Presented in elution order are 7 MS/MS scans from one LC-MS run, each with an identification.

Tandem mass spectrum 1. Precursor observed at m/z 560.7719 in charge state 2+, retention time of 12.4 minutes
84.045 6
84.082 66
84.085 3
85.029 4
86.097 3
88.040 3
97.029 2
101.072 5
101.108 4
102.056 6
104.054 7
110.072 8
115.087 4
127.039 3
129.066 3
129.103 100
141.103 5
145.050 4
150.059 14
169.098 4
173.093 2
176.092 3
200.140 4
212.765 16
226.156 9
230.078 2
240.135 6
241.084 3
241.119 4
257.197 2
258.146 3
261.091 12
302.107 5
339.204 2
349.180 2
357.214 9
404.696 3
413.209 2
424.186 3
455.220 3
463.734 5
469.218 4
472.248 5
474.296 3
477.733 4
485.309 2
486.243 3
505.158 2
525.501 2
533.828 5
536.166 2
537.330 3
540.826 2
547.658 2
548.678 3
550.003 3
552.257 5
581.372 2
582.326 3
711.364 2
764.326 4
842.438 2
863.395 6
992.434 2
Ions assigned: {"y1 +M": 150.059, "y6": 764.326, "y7 +V": 863.395, "y8 +E": 992.434, "b2 +KE": 258.146, "b3 +V": 357.214, "b4 +K": 485.309, "b7 +DNQ": 842.438, "b8++ +E": 486.243, "y2-H2O": 261.091, "b2-H2O": 240.135, "b2-NH3": 241.119, "b3-H2O": 339.204, "b5-H2O": 582.326, "b6-NH3++": 349.180, "b7-NH3++": 413.209, "b8-NH3++": 477.733, "a1": 101.108, "prec-NH3++": 552.257, "imm(E-H2O)": 84.045, "imm(K-NH3)": 84.082, "imm(D)": 88.040, "imm(Q)": 101.072, "imm(E)": 102.056, "imm(M)": 104.054}
Possible sequences:
#1 KEVKDNQEM (almost certain, 99%)

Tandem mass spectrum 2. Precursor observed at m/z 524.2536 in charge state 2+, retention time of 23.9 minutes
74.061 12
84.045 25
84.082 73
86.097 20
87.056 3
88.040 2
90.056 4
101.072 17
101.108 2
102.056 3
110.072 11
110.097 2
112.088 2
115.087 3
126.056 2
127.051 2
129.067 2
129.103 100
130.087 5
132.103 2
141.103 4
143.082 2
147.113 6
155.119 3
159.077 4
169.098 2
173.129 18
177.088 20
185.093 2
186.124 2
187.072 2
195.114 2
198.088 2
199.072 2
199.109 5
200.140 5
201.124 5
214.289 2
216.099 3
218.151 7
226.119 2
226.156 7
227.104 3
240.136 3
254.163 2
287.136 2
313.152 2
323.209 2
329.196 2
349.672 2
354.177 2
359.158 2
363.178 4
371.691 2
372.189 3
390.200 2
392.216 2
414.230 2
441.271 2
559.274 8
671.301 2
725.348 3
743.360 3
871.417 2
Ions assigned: {"y1 +A": 90.056, "y2 +S": 177.088, "b2 +SL": 201.124, "b5 +KDD": 559.274, "b7 +PS": 743.360, "b8 +Q": 871.417, "y2-H2O": 159.077, "y3-H2O": 287.136, "b7-H2O": 725.348, "b7-H2O++": 363.178, "a2": 173.129, "internal-PSQ": 313.152, "internal-KDD": 359.158, "imm(Q-NH3)": 84.045, "imm(K-NH3)": 84.082, "imm(L/I)": 86.097, "imm(D)": 88.040, "imm(Q)": 101.072, "imm(K)": 101.108}
Possible sequences:
#1 SLKDDPSQSA (almost certain, 99%)

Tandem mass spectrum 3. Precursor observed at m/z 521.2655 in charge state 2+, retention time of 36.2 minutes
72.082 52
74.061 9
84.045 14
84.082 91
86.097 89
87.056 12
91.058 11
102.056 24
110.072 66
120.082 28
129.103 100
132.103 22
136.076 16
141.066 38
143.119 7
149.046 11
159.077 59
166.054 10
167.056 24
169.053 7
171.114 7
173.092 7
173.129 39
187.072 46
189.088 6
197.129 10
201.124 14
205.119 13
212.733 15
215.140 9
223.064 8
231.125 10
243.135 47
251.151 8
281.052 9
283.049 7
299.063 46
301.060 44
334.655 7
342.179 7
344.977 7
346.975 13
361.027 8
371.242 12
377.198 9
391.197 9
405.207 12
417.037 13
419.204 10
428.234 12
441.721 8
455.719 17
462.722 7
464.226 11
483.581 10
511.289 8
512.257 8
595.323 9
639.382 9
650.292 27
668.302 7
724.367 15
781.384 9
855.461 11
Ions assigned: {"y1 +L": 132.103, "y4 +HLE": 511.289, "y5 +K": 639.382, "y7 +SE": 855.461, "y7++": 428.234, "b2 +GE": 187.072, "b6": 668.302, "b6++": 334.655, "b7 +L": 781.384, "b7++": 391.197, "b8++ +E": 455.719, "y2-H2O": 243.135, "b6-H2O": 650.292, "a2": 159.077, "prec-H2O++": 512.257, "imm(E-H2O)": 84.045, "imm(K-NH3)": 84.082, "imm(L/I)": 86.097, "imm(E)": 102.056, "imm(H)": 110.072}
Possible sequences:
#1 GESEKHLEL (almost certain, 99%)

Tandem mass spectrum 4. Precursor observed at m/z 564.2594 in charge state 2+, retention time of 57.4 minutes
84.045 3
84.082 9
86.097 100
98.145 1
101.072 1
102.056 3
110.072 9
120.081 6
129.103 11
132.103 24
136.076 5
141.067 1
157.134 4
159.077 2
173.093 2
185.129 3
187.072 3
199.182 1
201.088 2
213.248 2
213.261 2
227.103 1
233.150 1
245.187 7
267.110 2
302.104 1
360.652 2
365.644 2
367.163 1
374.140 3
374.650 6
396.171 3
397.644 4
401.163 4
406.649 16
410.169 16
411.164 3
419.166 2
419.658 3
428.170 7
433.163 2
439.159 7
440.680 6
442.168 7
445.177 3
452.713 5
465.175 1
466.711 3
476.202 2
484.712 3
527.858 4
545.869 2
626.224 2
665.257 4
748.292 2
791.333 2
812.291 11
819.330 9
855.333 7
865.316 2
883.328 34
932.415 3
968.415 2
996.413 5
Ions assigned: {"y1 +L": 132.103, "y2 +L": 245.187, "b2 +GE": 187.072, "b4 +DH": 439.159, "b6 +PE": 665.257, "b7 +M[Oxidation]": 812.291, "b7++": 406.649, "b8 +A": 883.328, "b8++": 442.168, "b9 +L": 996.413, "b7-CH4SO": 748.292, "b7-H2O++": 397.644, "b8-CH4SO": 819.330, "b8-H2O": 865.316, "b8-H2O++": 433.163, "b9-CH4SO": 932.415, "a2": 159.077, "a4": 411.164, "a8": 855.333, "a9": 968.415, "internal-AL-CO": 157.134, "internal-AL": 185.129, "internal-PE": 227.103, "internal-PEM[Oxidation]": 374.140, "internal-PEM[Oxidation]A": 445.177, "imm(E-H2O)": 84.045, "imm(L/I)": 86.097, "imm(E)": 102.056, "imm(H)": 110.072}
Possible sequences:
#1 GEDHPEM[Oxidation]ALL (almost certain, 99%)

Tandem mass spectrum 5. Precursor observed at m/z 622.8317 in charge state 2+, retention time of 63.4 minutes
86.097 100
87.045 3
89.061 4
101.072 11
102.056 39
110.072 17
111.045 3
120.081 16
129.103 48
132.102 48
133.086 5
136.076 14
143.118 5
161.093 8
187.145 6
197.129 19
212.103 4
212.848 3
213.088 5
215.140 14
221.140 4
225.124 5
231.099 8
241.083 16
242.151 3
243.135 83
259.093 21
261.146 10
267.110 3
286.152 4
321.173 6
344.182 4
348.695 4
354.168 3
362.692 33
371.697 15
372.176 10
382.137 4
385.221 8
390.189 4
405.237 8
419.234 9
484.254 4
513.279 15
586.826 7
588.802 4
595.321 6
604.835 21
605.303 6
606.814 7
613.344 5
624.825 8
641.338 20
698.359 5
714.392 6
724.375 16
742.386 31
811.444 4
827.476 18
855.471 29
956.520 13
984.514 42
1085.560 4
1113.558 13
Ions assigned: {"y1 +L": 132.102, "y2 +E": 261.146, "y3 +E": 390.189, "b2 +RE": 286.152, "b3 +V": 385.221, "b4 +Q": 513.279, "b5 +Q": 641.338, "b5++": 321.173, "b6 +T": 742.386, "b6++": 371.697, "b7 +L": 855.471, "b8 +E": 984.514, "b9 +E": 1113.558, "y2-H2O": 243.135, "y3-H2O": 372.176, "b6-H2O": 724.375, "b6-H2O++": 362.692, "b7-H2O++": 419.234, "a5": 613.344, "a6": 714.392, "a7": 827.476, "a8": 956.520, "a9": 1085.560, "internal-TL-CO": 187.145, "internal-TL-H2O": 197.129, "internal-TL": 215.140, "internal-EE-CO": 231.099, "internal-EE-H2O": 241.083, "internal-EE": 259.093, "internal-TLE": 344.182, "imm(L/I)": 86.097, "imm(Q)": 101.072, "imm(E)": 102.056}
Possible sequences:
#1 REVQQTLEEL (almost certain, 99%)

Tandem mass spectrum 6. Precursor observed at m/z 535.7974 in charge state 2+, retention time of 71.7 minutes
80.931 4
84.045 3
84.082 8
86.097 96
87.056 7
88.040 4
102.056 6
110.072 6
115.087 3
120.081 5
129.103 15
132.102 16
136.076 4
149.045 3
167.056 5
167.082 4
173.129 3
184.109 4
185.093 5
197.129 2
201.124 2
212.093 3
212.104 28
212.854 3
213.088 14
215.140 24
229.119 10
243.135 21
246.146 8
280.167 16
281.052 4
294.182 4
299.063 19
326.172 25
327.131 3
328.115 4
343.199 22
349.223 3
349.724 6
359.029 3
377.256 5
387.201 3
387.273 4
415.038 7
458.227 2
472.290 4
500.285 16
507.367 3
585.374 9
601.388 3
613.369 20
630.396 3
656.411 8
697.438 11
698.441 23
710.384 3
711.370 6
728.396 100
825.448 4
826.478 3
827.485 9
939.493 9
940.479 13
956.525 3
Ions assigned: {"y1 +L": 132.102, "y2 +N": 246.146, "y3 +P": 343.199, "y4 +D": 458.227, "b3 +RET": 387.201, "b4 +I": 500.285, "b5 +L": 613.369, "b6 +D": 728.396, "b7 +P": 825.448, "b8 +N": 939.493, "y2-NH3": 229.119, "y3-NH3": 326.172, "b6-H2O": 710.384, "b6-NH3": 711.370, "a4": 472.290, "a5": 585.374, "internal-PN-CO": 184.109, "internal-DP-CO": 185.093, "internal-TI-H2O": 197.129, "internal-PN": 212.104, "internal-DP": 213.088, "internal-TI": 215.140, "internal-DPN": 327.131, "imm(E-H2O)": 84.045, "imm(L/I)": 86.097, "imm(N)": 87.056, "imm(D)": 88.040, "imm(E)": 102.056}
Possible sequences:
#1 RETILDPNL (almost certain, 99%)

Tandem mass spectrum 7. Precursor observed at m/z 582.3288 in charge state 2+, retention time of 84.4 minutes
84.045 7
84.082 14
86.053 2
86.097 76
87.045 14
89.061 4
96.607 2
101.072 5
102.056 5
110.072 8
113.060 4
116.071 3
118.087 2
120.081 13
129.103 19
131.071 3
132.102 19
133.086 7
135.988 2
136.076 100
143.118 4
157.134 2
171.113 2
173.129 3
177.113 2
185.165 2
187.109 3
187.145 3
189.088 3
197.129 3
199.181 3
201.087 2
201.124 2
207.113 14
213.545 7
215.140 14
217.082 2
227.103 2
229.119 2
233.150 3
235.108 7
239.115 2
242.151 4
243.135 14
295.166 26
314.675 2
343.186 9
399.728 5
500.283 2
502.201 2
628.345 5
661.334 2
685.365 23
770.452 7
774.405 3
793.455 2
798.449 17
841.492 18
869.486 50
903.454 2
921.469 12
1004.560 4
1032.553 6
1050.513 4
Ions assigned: {"y1 +L": 132.102, "y2 +Y": 295.166, "b4": 500.283, "b5 +Q": 628.345, "b5++": 314.675, "b6 +G": 685.365, "b6++": 343.186, "b7 +L": 798.449, "b7++": 399.728, "b8 +A": 869.486, "b9 +Y": 1032.553, "a7": 770.452, "a8": 841.492, "a9": 1004.560, "internal-GL-CO": 143.118, "internal-GL": 171.113, "internal-TL-CO": 187.145, "internal-TL-H2O": 197.129, "internal-AY-CO": 207.113, "internal-TL": 215.140, "internal-AY": 235.108, "internal-LQ": 242.151, "imm(E-H2O)": 84.045, "imm(L/I)": 86.097, "imm(Q)": 101.072, "imm(E)": 102.056, "imm(Y)": 136.076}
Possible sequences:
#1 RETLQGLAYL (almost certain, 99%)

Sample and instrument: Taxon: Homo sapiens. The peptides were analyzed without enzymatic digestion. The fragmentation method was HCD, and the measurements were made on Q Exactive HF.